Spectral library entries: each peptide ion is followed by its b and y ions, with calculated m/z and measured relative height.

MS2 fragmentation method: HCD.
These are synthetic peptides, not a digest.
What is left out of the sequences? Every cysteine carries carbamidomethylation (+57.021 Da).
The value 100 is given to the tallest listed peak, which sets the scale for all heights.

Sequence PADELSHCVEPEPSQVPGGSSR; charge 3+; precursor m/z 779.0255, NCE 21
486.249 = 100 = y10(2+)
560.279 = 99 = y6
599.297 = 70 = y12(2+)
682.793 = 36 = b12(2+)
569.745 = 36 = b10(2+)
888.399 = 28 = b16(2+)
971.490 = 27 = y10
1138.483 = 26 = b10
1364.579 = 18 = b12
280.643 = 16 = y6(2+)
838.865 = 13 = b15(2+)
659.347 = 12 = y7
618.272 = 9 = b11(2+)
1197.586 = 8 = y12
505.224 = 6 = b9(2+)
787.406 = 5 = y8
1009.441 = 5 = b9
874.438 = 5 = y9
663.818 = 5 = y13(2+)
774.835 = 5 = b14(2+)
731.319 = 4 = b13(2+)
455.690 = 3 = b8(2+)
463.226 = 3 = y5
750.342 = 2 = b7
169.097 = 2 = b2
330.177 = 2 = y7(2+)
284.124 = 2 = b3
413.167 = 2 = b4
1100.533 = 2 = y11
526.251 = 2 = b5
1083.990 = 1 = y20(2+)
394.206 = 1 = y8(2+)
905.413 = 1 = y17(2+)
910.372 = 1 = b8
613.283 = 1 = b6
1775.791 = 1 = b16
793.367 = 1 = y15(2+)
1326.628 = 1 = y13
550.770 = 1 = y11(2+)
406.204 = 1 = y4
1026.476 = 1 = y19(2+)
961.955 = 1 = y18(2+)
1119.508 = 1 = y21(2+)
262.151 = 1 = y2
861.897 = 1 = y16(2+)
349.183 = 1 = y3
175.119 = 1 = y1
936.925 = 1 = b17(2+)
1548.663 = 1 = b14
1676.722 = 1 = b15
375.674 = 1 = b7(2+)
713.352 = 1 = y14(2+)
1235.536 = 1 = b11

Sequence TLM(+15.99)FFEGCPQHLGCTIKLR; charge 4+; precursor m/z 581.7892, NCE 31
661.872 = 100 = y11(2+)
834.919 = 82 = y14(2+)
770.398 = 81 = y13(2+)
908.453 = 56 = y15(2+)
215.139 = 39 = b2
847.482 = 39 = y7
549.316 = 37 = y9(2+)
605.971 = 24 = y15(3+)
441.584 = 21 = y11(3+)
960.566 = 20 = y8
362.174 = 20 = b3
175.119 = 15 = y1
416.298 = 15 = y3
480.787 = 15 = y8(2+)
741.887 = 12 = y12(2+)
1097.625 = 12 = y9
654.994 = 12 = y16(3+)
981.987 = 9 = y16(2+)
513.934 = 9 = y13(3+)
424.245 = 9 = y7(2+)
494.927 = 7 = y12(3+)
556.948 = 7 = y14(3+)
704.006 = 7 = y17(3+)
288.203 = 7 = y2
790.460 = 6 = y6
630.430 = 6 = y5
529.382 = 5 = y4
1322.736 = 5 = y11
366.546 = 4 = y9(3+)
613.345 = 2 = y10(2+)
509.243 = 2 = b4

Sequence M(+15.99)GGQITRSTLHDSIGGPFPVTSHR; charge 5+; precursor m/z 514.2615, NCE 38
500.258 = 100 = y4
696.379 = 58 = y6
599.326 = 44 = y5
175.119 = 36 = y1
348.693 = 22 = y6(2+)
467.558 = 20 = b13(3+)
700.833 = 20 = b13(2+)
399.210 = 20 = y3
814.396 = 20 = b16(2+)
657.317 = 17 = b12(2+)
502.920 = 9 = y14(3+)
599.803 = 7 = b11(2+)
543.267 = 7 = b16(3+)
312.178 = 6 = y2
1061.541 = 6 = b10
757.375 = 5 = b14(2+)
785.886 = 5 = b15(2+)
499.264 = 5 = y9(2+)
205.064 = 4 = b2
524.260 = 4 = b15(3+)
400.205 = 4 = b11(3+)
438.547 = 4 = b12(3+)
505.252 = 4 = b14(3+)
531.274 = 3 = b10(2+)
390.144 = 3 = b4
457.233 = 2 = y13(3+)